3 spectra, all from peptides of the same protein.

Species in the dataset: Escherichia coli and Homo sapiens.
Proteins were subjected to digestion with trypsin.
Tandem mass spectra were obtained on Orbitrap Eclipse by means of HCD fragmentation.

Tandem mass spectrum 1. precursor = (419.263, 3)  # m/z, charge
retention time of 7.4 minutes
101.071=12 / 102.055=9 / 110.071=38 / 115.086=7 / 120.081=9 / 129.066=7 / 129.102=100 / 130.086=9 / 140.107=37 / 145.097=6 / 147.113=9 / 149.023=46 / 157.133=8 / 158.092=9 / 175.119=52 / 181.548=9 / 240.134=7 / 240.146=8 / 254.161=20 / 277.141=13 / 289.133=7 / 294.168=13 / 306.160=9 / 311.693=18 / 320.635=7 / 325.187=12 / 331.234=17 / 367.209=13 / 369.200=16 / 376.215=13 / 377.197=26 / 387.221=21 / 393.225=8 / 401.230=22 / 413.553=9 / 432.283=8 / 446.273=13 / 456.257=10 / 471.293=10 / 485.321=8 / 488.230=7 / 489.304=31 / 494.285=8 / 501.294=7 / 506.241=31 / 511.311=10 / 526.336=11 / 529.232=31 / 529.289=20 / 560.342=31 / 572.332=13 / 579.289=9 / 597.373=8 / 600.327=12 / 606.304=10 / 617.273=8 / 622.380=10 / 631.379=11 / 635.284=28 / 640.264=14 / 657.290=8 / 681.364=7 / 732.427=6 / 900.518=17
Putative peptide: VKKPATAAGTK[Propionyl]K
Assignment confidence: 90%
Explained peaks:
101.071=12 = ? / 102.055=9 = ? / 110.071=38 = ? / 115.086=7 = ? / 120.081=9 = ? / 129.066=7 = ? / 129.102=100 = y1-H2O / 130.086=9 = y1-NH3 / 140.107=37 = ? / 145.097=6 = ? / 147.113=9 = y1 / 149.023=46 = ? / 157.133=8 = ? / 158.092=9 = ? / 175.119=52 = ? / 181.548=9 = ? / 240.134=7 = ? / 240.146=8 = ? / 254.161=20 = ? / 277.141=13 = ? / 289.133=7 = ? / 294.168=13 = ? / 306.160=9 = ? / 311.693=18 = ? / 320.635=7 = ? / 325.187=12 = ? / 331.234=17 = y2 / 367.209=13 = ? / 369.200=16 = ? / 376.215=13 = ? / 377.197=26 = ? / 387.221=21 = ? / 393.225=8 = ? / 401.230=22 = ? / 413.553=9 = ? / 432.283=8 = y3 / 446.273=13 = ? / 456.257=10 = ? / 471.293=10 = y4-H2O / 485.321=8 = ? / 488.230=7 = ? / 489.304=31 = y4 / 494.285=8 = ? / 501.294=7 = ? / 506.241=31 = ? / 511.311=10 = ? / 526.336=11 = ? / 529.232=31 = ? / 529.289=20 = ? / 560.342=31 = y5 / 572.332=13 = ? / 579.289=9 = ? / 597.373=8 = ? / 600.327=12 = ? / 606.304=10 = ? / 617.273=8 = ? / 622.380=10 = ? / 631.379=11 = y6 / 635.284=28 = ? / 640.264=14 = ? / 657.290=8 = ? / 681.364=7 = ? / 732.427=6 = y7 / 900.518=17 = y9

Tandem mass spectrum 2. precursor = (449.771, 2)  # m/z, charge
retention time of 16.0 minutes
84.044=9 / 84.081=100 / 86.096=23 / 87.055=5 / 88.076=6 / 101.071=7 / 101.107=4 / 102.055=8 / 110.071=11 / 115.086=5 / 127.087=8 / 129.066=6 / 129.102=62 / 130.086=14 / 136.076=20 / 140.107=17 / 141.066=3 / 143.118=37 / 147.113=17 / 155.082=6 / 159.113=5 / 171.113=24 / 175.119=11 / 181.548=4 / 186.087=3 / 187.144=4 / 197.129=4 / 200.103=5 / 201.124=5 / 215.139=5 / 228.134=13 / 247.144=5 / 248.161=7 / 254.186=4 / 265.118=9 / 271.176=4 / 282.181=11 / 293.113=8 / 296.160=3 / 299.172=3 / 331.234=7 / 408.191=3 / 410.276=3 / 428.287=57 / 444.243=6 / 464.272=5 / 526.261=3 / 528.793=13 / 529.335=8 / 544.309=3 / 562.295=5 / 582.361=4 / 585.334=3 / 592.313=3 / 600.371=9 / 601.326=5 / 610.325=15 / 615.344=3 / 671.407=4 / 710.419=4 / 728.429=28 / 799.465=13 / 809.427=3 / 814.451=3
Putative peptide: VAGAATPK[Propionyl]K
Assignment confidence: 90%
Explained peaks:
84.044=9 = ? / 84.081=100 = immonium K-NH3 / 86.096=23 = ? / 87.055=5 = ? / 88.076=6 = ? / 101.071=7 = ? / 101.107=4 = immonium K / 102.055=8 = ? / 110.071=11 = ? / 115.086=5 = ? / 127.087=8 = ? / 129.066=6 = ? / 129.102=62 = y1-H2O / 130.086=14 = y1-NH3 / 136.076=20 = ? / 140.107=17 = ? / 141.066=3 = ? / 143.118=37 = a2 / 147.113=17 = y1 / 155.082=6 = ? / 159.113=5 = ? / 171.113=24 = b2 / 175.119=11 = ? / 181.548=4 = ? / 186.087=3 = ? / 187.144=4 = ? / 197.129=4 = ? / 200.103=5 = AGA internal / 201.124=5 = ? / 215.139=5 = ? / 228.134=13 = b3 / 247.144=5 = ? / 248.161=7 = ? / 254.186=4 = ? / 265.118=9 = ? / 271.176=4 = a4 / 282.181=11 = ? / 293.113=8 = ? / 296.160=3 = ? / 299.172=3 = b4 / 331.234=7 = y2 / 408.191=3 = ? / 410.276=3 = y3-H2O / 428.287=57 = y3 / 444.243=6 = ? / 464.272=5 = ? / 526.261=3 = ? / 528.793=13 = ? / 529.335=8 = y4 / 544.309=3 = ? / 562.295=5 = ? / 582.361=4 = y5-H2O / 585.334=3 = ? / 592.313=3 = ? / 600.371=9 = y5 / 601.326=5 = ? / 610.325=15 = ? / 615.344=3 = ? / 671.407=4 = y6 / 710.419=4 = y7-H2O / 728.429=28 = y7 / 799.465=13 = y8 / 809.427=3 = ? / 814.451=3 = ?

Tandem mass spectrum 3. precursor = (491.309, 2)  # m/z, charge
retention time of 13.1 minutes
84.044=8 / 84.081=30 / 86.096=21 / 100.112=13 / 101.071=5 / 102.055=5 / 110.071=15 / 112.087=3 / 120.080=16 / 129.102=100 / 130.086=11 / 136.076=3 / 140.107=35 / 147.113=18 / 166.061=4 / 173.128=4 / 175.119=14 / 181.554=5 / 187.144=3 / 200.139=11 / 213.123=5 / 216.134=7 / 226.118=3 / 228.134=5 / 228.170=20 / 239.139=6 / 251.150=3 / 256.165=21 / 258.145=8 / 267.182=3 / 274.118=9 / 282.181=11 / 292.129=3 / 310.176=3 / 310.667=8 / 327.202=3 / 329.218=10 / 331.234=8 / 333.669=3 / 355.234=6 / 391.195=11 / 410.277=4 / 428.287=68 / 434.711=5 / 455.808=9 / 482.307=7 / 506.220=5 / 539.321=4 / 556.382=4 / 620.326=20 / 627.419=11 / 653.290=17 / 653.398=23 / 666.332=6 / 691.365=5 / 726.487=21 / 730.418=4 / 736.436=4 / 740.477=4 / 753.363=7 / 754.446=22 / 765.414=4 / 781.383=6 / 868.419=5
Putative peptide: VKTPQPK[Propionyl]K
Assignment confidence: 90%
Explained peaks:
84.044=8 = immonium Q-NH3 / 84.081=30 = immonium K-NH3 / 86.096=21 = ? / 100.112=13 = ? / 101.071=5 = immonium Q / 102.055=5 = ? / 110.071=15 = ? / 112.087=3 = ? / 120.080=16 = ? / 129.102=100 = y1-H2O / 130.086=11 = y1-NH3 / 136.076=3 = ? / 140.107=35 = ? / 147.113=18 = y1 / 166.061=4 = ? / 173.128=4 = ? / 175.119=14 = ? / 181.554=5 = ? / 187.144=3 = ? / 200.139=11 = ? / 213.123=5 = ? / 216.134=7 = ? / 226.118=3 = ? / 228.134=5 = ? / 228.170=20 = b2 / 239.139=6 = ? / 251.150=3 = ? / 256.165=21 = ? / 258.145=8 = ? / 267.182=3 = ? / 274.118=9 = ? / 282.181=11 = ? / 292.129=3 = ? / 310.176=3 = ? / 310.667=8 = ? / 327.202=3 = y5++ / 329.218=10 = b3 / 331.234=8 = y2 / 333.669=3 = ? / 355.234=6 = ? / 391.195=11 = ? / 410.277=4 = y3-H2O / 428.287=68 = y3 / 434.711=5 = ? / 455.808=9 = ? / 482.307=7 = prec-H2O++ / 506.220=5 = ? / 539.321=4 = y4-NH3 / 556.382=4 = ? / 620.326=20 = ? / 627.419=11 = ? / 653.290=17 = ? / 653.398=23 = y5 / 666.332=6 = ? / 691.365=5 = ? / 726.487=21 = ? / 730.418=4 = ? / 736.436=4 = y6-H2O / 740.477=4 = ? / 753.363=7 = ? / 754.446=22 = y6 / 765.414=4 = ? / 781.383=6 = ? / 868.419=5 = ?

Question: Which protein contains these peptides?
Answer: Histone H1.3 (H1-3, P16402, Homo sapiens).

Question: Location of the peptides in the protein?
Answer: VAGAATPKK (142-150), VKKPATAAGTKK (159-170), VKTPQPKK (178-185).

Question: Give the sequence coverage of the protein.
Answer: Coverage: 29 of 221 residues, 13%.